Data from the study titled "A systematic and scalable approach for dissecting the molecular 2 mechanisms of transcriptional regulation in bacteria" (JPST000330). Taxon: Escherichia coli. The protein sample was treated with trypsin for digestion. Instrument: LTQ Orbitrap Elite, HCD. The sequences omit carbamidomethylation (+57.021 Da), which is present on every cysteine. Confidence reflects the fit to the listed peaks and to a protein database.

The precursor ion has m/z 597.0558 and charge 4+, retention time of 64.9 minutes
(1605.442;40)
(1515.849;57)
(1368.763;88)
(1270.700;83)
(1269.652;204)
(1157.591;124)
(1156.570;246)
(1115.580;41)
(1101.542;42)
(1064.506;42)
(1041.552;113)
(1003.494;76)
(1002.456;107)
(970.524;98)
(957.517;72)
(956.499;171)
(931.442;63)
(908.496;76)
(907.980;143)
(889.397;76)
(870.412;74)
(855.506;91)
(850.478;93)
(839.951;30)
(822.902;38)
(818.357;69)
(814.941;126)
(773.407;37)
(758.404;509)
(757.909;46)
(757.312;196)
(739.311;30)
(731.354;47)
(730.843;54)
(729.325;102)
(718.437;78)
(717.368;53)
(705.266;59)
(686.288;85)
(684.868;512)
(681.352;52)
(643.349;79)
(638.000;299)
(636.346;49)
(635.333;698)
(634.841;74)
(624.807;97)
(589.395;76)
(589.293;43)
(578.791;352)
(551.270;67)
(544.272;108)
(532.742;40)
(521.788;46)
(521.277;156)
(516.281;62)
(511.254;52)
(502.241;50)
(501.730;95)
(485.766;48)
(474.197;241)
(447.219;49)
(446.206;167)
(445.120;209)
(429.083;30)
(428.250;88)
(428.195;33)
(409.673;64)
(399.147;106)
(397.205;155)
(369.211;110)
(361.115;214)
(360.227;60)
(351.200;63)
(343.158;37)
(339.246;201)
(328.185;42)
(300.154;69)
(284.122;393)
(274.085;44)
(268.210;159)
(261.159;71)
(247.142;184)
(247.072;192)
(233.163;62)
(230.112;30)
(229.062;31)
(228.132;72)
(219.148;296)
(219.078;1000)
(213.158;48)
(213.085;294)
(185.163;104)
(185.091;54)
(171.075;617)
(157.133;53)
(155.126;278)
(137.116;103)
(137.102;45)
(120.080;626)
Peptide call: DMGGLPDALFVIDADHEHIAIK(+8)
Confidence in the match: 99%
Runners-up: none
Mods: a heavy SILAC label on K22
Chemical formula: C100[13C]6H165N25[15N]2O33S
Calculated mass: 2384.1926 Da
Matched intensity: 73%
Backbone bonds with an ion: 18 of 21
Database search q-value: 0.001
Protein: Small ribosomal subunit protein uS2 (rpsB, P0A7V2)
Location: 153-174
Residues the ladder does not order: D1-M2, H18-I19
Explained peaks:
immonium F: 120.08
y1-H2O: 137.12
y1: 155.13
internal PD-CO: 185.09
internal VI-CO: 185.16
internal PD: 213.09
internal VI: 213.16
a2: 219.08
internal FV-CO: 219.15
internal GGL: 228.13
b2-H2O: 229.06
internal LF-CO: 233.16
b2: 247.07
internal FV: 247.14
internal LF: 261.16
y2: 268.21
internal PDA: 284.12
internal DAL: 300.15
internal VID: 328.19
y3: 339.25
y6-NH3++: 351.20
internal LFV: 360.23
b4: 361.12
internal LPDA: 397.21
y7++: 428.25
a5: 446.21
internal DALF: 447.22
b5: 474.20
y8++: 485.77
y9++: 521.28
internal PDALF: 544.27
y10++: 578.79
y5: 589.40
y11++: 635.33
y17+++: 638.00
y12++: 684.87
b7: 686.29
y6: 718.44
b8-H2O: 739.31
b8: 757.31
y13++: 758.40
y14++: 814.94
y15++: 850.48
y7: 855.51
b9: 870.41
y16++: 907.98
y17++: 956.50
y8: 970.52
y9: 1041.55
y10: 1156.57
y11: 1269.65